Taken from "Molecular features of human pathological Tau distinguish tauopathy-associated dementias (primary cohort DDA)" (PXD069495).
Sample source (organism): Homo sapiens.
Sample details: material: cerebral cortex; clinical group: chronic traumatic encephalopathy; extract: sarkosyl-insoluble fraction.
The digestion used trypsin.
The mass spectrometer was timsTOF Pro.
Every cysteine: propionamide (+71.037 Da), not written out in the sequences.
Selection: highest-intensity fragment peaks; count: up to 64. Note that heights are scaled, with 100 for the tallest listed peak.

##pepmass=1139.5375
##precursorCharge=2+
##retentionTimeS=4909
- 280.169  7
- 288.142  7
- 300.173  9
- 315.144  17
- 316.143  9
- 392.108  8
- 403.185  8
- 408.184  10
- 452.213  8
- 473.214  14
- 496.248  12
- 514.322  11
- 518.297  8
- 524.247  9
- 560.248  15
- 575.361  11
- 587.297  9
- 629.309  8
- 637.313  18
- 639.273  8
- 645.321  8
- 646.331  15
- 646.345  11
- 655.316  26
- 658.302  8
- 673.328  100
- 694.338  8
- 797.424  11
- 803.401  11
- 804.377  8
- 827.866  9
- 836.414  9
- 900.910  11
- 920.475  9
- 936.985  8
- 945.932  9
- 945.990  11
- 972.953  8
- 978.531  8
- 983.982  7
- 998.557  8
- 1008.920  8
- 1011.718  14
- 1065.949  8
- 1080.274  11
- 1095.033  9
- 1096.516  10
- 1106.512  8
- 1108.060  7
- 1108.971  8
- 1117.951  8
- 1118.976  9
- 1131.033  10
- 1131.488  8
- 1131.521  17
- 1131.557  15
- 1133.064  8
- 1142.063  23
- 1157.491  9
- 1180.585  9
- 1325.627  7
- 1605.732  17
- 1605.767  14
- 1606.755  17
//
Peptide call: WQASSLPADDLCTEN[Deamidated]AIMLK, possible
Precursor neutral mass: 2277.060 Da
Peak identities:
ion	m/z
b2	315.144
b4	473.214
b5	560.248
y5	575.361
b6-H2O	655.316
b6	673.328
y8	920.475
prec-NH3^2	1131.033
y14	1605.767